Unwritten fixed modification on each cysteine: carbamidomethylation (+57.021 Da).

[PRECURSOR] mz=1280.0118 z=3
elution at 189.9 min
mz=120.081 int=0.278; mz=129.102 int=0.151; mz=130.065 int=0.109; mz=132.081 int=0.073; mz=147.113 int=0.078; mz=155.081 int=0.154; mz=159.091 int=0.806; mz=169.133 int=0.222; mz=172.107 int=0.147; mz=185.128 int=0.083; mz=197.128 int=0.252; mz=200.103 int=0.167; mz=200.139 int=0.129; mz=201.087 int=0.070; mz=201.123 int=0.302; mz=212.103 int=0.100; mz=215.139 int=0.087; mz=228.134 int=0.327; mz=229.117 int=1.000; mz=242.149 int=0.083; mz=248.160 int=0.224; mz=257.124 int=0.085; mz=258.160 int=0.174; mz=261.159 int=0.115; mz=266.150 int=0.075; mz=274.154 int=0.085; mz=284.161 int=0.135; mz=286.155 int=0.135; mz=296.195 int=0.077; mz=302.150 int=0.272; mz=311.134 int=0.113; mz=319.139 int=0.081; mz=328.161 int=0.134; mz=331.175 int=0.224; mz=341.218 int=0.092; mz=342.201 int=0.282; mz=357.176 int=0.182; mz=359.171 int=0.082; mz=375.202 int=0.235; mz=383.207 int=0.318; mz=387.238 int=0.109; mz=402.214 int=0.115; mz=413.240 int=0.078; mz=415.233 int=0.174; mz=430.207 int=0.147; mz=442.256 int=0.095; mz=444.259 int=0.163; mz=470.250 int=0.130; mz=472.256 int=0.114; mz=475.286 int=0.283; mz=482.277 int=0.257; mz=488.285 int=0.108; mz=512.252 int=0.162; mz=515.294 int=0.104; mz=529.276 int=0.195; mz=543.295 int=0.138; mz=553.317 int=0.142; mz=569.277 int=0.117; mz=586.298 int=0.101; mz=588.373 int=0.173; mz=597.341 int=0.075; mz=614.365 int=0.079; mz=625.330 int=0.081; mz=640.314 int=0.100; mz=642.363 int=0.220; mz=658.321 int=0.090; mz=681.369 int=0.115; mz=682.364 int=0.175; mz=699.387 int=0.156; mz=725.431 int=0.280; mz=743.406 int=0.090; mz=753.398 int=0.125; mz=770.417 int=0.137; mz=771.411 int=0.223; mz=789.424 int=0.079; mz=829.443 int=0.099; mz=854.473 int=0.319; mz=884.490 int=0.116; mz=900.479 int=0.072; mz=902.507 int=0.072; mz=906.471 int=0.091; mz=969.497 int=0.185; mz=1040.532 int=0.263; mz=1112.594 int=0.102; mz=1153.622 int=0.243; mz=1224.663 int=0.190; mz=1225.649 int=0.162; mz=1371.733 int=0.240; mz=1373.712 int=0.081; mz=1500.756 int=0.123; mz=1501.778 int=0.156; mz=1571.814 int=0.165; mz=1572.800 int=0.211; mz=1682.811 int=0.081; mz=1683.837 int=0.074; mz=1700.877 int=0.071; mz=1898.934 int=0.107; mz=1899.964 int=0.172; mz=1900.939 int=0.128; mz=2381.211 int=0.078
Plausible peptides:
1) VEIAGPGFINIFLSPVWVAQQAEFALADEHLNITK: confident, 99%
Elemental formula: C180H273N43O50
Share of listed intensity explained: 57%
Bond coverage: 19 of 34
Peak identities: 147.113 = y1; 248.160 = y2; 475.286 = y4; 588.373 = y5; 725.431 = y6; 854.473 = y7; 969.497 = y8; 1040.532 = y9; 1153.622 = y10; 1224.663 = y11; 1371.733 = y12; 1500.756 = y13; 1571.814 = y14; 1898.934 = y17; 229.117 = b2; 342.201 = b3; 413.240 = b4; 771.411 = b8; 884.490 = b9; 129.102 = y1-H2O; 512.252 = y9-NH3++; 1682.811 = y15-NH3; 753.398 = b8-H2O; 201.123 = a2; 743.406 = a8; 212.103 = internal-GPG; 242.149 = internal-IAG; 266.150 = internal-SPV-H2O; 284.161 = internal-SPV; 302.150 = internal-PGF; 328.161 = internal-AQQ; 341.218 = internal-INI; 359.171 = internal-GPGF; 375.202 = internal-FIN; 383.207 = internal-PVW; 415.233 = internal-PGFI; 482.277 = internal-PVWV; 488.285 = internal-FINI; 529.276 = internal-PGFIN; 553.317 = internal-PVWVA; 642.363 = internal-PGFINI; 681.369 = internal-PVWVAQ; 120.081 = imm F; 159.091 = imm W

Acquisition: Organisms in this study: Candida albicans and Proteus mirabilis HI4320. The sample: strain: HI4320; medium: KBM cell culture medium; treatment: none (unconditioned medium); time: 5 h. Digestion of the proteins employed trypsin. Mass spectrometer used: Q Exactive HF.